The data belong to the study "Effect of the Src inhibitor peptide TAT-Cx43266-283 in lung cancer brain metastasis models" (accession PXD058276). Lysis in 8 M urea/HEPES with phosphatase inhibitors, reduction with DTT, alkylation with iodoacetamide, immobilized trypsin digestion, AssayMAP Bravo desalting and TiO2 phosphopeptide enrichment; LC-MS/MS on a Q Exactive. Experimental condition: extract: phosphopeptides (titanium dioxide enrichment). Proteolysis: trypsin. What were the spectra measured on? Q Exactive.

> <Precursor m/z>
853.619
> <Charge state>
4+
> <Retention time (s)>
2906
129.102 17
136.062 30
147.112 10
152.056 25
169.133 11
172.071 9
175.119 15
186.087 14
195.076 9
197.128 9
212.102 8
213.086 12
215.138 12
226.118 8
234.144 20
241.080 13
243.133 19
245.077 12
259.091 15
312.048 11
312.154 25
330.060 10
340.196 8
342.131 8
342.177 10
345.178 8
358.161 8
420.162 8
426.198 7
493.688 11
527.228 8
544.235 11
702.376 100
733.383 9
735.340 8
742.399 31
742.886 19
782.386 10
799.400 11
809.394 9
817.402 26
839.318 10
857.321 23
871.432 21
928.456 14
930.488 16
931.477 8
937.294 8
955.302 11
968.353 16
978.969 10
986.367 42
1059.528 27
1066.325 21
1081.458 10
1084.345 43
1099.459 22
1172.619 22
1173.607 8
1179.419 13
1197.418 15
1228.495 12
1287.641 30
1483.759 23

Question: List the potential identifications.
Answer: EREES[Phospho]EDELEETNGSNPVDIEIDPNKESK (0.99)

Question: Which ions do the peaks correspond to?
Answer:
129.10 y1-H2O
147.11 y1
169.13 internal PV-CO
172.07 internal NG
197.13 internal PV
212.10 internal NP
213.09 internal DP
215.14 internal EL-CO
234.14 y2
241.08 internal EE-H2O
243.13 internal EL
245.08 internal ED
259.09 internal EE
312.15 internal PVD
340.20 internal PNK
345.18 y3-H2O
358.16 internal DEL
426.20 internal NPVD
493.69 b8-H3PO4++
544.24 b4
702.38 y6
733.38 y13-H2O++
799.40 y14++
817.40 y7
857.32 b7-H3PO4
871.43 y16++
928.46 y17++
930.49 y8
937.29 b7-H2O
955.30 b7
978.97 y18++
986.37 b8-H3PO4
1059.53 y9
1066.33 b8-H2O
1084.35 b8
1099.46 b9-H3PO4
1172.62 y10
1179.42 b9-H2O
1197.42 b9
1228.50 b10-H3PO4
1287.64 y11
1483.76 y13

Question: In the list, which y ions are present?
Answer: y1, y2, y6, y7, y8, y9, y10, y11, y13, y14, y16, y17 and y18.